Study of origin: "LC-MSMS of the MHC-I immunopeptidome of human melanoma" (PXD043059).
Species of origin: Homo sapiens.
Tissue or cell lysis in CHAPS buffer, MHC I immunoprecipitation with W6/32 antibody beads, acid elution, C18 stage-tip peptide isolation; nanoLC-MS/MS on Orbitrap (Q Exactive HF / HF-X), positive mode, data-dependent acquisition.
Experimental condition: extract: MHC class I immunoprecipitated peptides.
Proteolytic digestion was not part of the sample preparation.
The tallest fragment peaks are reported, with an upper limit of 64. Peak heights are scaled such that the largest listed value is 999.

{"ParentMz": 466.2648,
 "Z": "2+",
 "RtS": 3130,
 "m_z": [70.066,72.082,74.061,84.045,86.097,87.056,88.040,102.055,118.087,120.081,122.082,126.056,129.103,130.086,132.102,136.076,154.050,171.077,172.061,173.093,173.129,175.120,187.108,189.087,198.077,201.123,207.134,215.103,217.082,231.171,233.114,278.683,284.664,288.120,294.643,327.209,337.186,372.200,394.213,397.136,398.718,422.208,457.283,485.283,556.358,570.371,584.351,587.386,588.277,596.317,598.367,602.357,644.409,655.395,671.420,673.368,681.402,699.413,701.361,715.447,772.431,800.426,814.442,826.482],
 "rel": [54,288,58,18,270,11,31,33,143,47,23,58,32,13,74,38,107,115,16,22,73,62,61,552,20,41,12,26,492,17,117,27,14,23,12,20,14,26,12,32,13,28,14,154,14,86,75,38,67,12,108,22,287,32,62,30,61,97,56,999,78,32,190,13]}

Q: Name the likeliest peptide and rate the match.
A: SEAGSRIVL
P(correct): 98%

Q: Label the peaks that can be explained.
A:
- 72.082: Imm-V
- 84.045: Imm-E-H2O
- 86.097: Imm-L/I
- 102.055: Imm-E
- 132.102: y1
- 189.087: a2
- 217.082: b2
- 231.171: y2
- 288.120: b3
- 294.643: b6++
- 372.200: internal AGSR
- 587.386: y5
- 588.277: b6
- 644.409: y6
- 673.368: a7
- 701.361: b7
- 715.447: y7
- 772.431: a8
- 800.426: b8
- 826.482: y8-H2O

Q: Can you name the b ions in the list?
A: b2, b3, b6, b7 and b8.

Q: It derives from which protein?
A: ADP-dependent glucokinase (ADPGK, Q9BRR6), residues 438 to 446.

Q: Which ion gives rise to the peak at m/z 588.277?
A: That's b6 at m/z 588.277, in other words the first 6 residues (SEAGSR), charge 1+.